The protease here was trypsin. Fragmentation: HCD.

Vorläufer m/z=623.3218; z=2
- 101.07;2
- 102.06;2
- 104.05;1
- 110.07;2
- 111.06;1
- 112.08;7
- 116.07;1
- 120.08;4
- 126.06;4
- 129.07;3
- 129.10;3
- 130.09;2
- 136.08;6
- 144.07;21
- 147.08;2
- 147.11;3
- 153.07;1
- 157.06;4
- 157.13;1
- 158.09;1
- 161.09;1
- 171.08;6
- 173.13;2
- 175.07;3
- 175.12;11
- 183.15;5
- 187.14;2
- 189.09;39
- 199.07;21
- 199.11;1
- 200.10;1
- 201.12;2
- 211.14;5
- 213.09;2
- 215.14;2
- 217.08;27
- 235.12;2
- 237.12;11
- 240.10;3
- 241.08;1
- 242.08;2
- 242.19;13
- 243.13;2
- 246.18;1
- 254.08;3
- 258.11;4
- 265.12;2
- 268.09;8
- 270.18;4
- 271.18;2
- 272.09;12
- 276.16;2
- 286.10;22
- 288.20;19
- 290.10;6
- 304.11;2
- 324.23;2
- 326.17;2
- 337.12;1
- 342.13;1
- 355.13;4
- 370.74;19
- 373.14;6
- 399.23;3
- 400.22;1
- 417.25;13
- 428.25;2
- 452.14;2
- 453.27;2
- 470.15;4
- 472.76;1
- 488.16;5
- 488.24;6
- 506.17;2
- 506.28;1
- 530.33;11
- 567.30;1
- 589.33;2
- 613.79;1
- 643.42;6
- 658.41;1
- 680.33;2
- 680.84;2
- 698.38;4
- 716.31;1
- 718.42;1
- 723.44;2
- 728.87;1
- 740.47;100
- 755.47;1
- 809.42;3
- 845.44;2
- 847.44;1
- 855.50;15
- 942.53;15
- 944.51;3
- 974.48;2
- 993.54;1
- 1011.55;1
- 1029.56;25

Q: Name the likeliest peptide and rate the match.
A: DTSSDPLLELR
How sure: 99%
Runners-up: none in contention

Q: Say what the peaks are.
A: 175.12: y1, 288.20: y2, 417.25: y3, 530.33: y4, 643.42: y5, 740.47: y6, 370.74: y6^2, 855.50: y7, 428.25: y7^2, 942.53: y8, 1029.56: y9, 217.08: b2, 304.11: b3, 506.17: b5, 716.31: b7, 158.09: y1-NH3, 271.18: y2-NH3, 400.22: y3-NH3, 723.44: y6-NH3, 1011.55: y9-H2O, 506.28: y9-H2O^2, 199.07: b2-H2O, 286.10: b3-H2O, 373.14: b4-H2O, 488.16: b5-H2O, 189.09: a2, 147.08: int(SS-CO), 157.06: int(SS-H2O), 175.07: int(SS), 183.15: int(PL-CO), 211.14: int(PL), 213.09: int(DP), 215.14: int(LE-CO), 243.13: int(LE), 272.09: int(SSD-H2O), 290.10: int(SSD), 324.23: int(PLL), 326.17: int(DPL), 453.27: int(PLLE), 102.06: E immonium

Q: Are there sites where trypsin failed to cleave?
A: Zero.